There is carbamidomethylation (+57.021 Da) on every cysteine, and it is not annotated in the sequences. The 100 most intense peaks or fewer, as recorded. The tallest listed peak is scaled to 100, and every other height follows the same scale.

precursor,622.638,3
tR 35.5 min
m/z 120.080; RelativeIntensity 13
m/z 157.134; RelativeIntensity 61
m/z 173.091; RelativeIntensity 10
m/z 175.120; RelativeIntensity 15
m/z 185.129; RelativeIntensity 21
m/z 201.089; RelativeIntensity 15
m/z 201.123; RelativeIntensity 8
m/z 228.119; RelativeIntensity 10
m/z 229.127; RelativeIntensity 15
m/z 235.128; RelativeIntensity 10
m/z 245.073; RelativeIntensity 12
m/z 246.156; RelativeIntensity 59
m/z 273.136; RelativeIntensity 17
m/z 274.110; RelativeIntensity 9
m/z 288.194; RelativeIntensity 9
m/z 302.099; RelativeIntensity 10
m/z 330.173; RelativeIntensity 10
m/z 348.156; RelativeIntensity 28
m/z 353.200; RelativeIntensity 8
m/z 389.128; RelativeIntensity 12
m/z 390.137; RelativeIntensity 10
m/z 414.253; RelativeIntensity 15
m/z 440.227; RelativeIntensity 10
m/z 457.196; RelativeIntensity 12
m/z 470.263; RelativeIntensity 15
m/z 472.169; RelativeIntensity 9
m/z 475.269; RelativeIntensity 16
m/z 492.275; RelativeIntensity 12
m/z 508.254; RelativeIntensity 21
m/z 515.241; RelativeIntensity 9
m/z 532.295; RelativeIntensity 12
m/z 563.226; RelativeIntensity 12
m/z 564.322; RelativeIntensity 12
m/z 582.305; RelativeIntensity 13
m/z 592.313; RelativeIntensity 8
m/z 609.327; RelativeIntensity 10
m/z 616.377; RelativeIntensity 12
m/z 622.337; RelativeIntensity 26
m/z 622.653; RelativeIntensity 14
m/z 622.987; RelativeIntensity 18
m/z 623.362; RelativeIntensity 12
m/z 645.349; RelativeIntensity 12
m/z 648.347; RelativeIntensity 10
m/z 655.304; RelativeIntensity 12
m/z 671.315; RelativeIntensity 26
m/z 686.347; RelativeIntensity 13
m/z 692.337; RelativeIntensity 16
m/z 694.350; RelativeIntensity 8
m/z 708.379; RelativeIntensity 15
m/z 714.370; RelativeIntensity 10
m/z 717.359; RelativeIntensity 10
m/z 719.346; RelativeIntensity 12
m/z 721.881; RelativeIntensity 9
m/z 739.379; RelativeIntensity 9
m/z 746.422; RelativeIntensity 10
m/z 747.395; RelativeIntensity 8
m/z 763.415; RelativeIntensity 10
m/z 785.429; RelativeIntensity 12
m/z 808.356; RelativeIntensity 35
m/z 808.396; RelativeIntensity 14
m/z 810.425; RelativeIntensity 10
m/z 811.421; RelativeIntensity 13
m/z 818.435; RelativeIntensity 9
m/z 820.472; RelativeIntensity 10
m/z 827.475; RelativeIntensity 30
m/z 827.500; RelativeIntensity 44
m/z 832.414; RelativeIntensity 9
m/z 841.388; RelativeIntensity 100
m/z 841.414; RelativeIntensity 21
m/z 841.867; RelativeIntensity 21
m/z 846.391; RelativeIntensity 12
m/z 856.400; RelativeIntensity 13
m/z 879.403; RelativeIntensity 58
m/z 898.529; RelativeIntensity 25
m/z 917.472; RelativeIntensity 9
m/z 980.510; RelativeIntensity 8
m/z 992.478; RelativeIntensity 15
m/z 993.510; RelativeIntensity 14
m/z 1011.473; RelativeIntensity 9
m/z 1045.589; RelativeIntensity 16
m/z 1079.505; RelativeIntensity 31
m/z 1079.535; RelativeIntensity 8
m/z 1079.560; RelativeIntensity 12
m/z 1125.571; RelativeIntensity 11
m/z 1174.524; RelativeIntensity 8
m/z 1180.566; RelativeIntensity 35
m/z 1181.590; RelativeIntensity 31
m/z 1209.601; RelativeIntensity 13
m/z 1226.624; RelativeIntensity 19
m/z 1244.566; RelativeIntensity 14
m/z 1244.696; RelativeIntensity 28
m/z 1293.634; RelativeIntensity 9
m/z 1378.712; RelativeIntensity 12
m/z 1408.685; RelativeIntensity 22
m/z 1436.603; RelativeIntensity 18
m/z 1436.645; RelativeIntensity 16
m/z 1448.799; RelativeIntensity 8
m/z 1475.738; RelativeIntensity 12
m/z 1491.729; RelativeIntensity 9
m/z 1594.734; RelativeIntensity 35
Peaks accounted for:
841.388 y15²⁺
157.134 a2
246.156 y2
879.403 y7
1594.734 y14
1180.566 y10
671.315 y5
1408.685 y12
185.129 b2
508.254 y4
992.478 y8
175.120 y1
229.127 y2-NH3
120.080 imm F
686.347 b7
856.400 b9-H2O
846.391 b16²⁺
389.128 internal-SGED
563.226 internal-HYFD
302.099 internal-GED
1293.634 y11
1079.535 y9
Proposed peptide: AISGEDLTSLAHYFDAR
Match probability: 0.99
Elemental formula: C82H124N22O28
Monoisotopic mass: 1864.8955 Da
Explained intensity: 35%
Cleavages seen: 12 of 16
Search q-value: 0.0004
Measured neutral mass: 1864.892 Da

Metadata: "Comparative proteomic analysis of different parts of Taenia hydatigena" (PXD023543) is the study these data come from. Species: Taenia hydatigena. Protein digestion was performed with trypsin. Mass spectrometer used: TripleTOF 5600.